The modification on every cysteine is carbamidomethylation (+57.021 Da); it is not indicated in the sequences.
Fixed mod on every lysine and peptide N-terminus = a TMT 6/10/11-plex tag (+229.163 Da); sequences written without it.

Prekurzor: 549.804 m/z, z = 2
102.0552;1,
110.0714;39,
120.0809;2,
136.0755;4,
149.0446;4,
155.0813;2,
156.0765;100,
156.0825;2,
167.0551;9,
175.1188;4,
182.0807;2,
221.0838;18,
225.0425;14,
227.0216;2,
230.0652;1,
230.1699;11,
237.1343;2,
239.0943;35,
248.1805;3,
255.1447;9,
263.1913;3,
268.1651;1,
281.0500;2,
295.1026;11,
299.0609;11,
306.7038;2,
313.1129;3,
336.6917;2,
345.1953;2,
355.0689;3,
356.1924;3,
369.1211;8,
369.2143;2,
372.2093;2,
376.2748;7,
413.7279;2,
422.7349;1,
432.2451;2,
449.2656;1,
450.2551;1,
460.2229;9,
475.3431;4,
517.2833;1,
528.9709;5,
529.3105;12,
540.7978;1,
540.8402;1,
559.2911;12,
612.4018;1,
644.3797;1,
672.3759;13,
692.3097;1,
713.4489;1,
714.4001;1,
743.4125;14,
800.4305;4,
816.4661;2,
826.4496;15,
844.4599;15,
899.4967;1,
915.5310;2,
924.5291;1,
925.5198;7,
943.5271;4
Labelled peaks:
110.0714: imm H
156.0765: y1
230.1699: intact tag
237.1343: y2-H2O
255.1447: y2
345.1953: b1
356.1924: y3
460.2229: b2
540.7978: parent-H2O^2
559.2911: b3
644.3797: a4
672.3759: b4
743.4125: b5
816.4661: a6
826.4496: b6-H2O
844.4599: b6
915.5310: a7
925.5198: b7-H2O
943.5271: b7
Peptide call: DDVLATVH
Confidence: confident
Alternatives: n/a
Monoisotopic mass: 1097.5920 Da | Backbone bonds with an ion: 7 of 7 | Neutral mass: 1097.593 Da | Cleavage: one end was not made by the enzyme | Order taken from the database: none

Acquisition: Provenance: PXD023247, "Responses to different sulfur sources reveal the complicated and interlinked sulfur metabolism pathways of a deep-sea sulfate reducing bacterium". Organism(s): Oceanidesulfovibrio marinus. Peptides were produced with trypsin as the protease. MS2 spectra: HCD, acquired on Q Exactive Plus.